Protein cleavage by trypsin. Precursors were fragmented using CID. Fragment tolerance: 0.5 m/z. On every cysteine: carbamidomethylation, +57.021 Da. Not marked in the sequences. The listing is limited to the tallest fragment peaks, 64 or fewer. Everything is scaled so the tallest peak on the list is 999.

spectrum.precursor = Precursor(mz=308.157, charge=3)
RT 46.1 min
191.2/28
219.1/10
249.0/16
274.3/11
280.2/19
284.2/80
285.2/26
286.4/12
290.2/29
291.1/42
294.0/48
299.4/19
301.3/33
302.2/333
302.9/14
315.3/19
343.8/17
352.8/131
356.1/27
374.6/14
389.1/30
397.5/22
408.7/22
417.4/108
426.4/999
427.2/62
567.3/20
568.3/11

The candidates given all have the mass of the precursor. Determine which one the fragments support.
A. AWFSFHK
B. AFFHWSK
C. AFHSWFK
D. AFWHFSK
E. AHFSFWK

The answer is C. Number of matched b and y ions: 3 for A, 4 for B, 9 for C, 5 for D and 5 for E.

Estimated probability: 0.99
Annotated peaks: 294.0 (y(2)), 284.2 (y(4)++), 352.8 (y(5)++), 426.4 (y(6)++), 356.1 (b(3)), 417.4 (y(6)-H2O++), 191.2 (a(2)), 302.2 (prec-H2O+++)